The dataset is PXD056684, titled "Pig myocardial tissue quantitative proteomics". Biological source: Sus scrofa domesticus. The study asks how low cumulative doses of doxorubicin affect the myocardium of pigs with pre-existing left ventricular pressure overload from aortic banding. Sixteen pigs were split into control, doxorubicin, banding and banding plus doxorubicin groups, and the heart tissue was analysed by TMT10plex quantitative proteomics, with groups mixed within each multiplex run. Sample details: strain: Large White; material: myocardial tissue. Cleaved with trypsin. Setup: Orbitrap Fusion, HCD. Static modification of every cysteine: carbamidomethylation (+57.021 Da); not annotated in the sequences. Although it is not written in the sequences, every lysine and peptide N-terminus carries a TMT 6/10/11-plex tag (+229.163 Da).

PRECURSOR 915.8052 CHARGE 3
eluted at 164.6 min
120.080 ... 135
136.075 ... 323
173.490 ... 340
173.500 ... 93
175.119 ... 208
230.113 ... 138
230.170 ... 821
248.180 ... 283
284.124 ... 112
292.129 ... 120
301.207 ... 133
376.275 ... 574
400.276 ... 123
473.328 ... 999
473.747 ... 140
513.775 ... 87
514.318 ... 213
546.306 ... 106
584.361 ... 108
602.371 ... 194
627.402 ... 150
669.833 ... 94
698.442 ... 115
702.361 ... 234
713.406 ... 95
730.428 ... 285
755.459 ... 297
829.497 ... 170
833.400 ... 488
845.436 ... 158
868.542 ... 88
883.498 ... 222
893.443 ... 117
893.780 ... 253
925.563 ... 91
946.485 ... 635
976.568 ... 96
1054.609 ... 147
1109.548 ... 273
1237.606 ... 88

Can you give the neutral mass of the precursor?
Taking the proton mass 1.00728 off the m/z and then multiplying by 3 gives 2744.394 Da.

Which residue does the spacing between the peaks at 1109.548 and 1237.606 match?
For a gap of 128.058, the match is glutamine (Q), with residue mass 128.059.

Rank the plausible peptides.
  SQQEMLYQTQMTAFVQEPK (0.99)

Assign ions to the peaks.
m/z 473.328: y2
m/z 230.170: intact tag
m/z 946.485: b6
m/z 376.275: y1
m/z 833.400: b5
m/z 136.075: immonium Y
m/z 730.428: y4
m/z 1109.548: b7
m/z 702.361: b4
m/z 602.371: y3
m/z 829.497: y5
m/z 230.113: int QT
m/z 120.080: immonium F
m/z 292.129: int YQ
m/z 584.361: y3-H2O
m/z 976.568: y6
m/z 713.406: y4-NH3
m/z 1237.606: b8
Likely interfering peptide: AVNIAGIGEPGEVTDAIEMKDR/3 at m/z 915.16, with y1 175.119, b2 400.276, b3 514.318, b4 627.402, b5 698.442, b6 755.459, b7 868.542, b8 925.563, b9 1054.609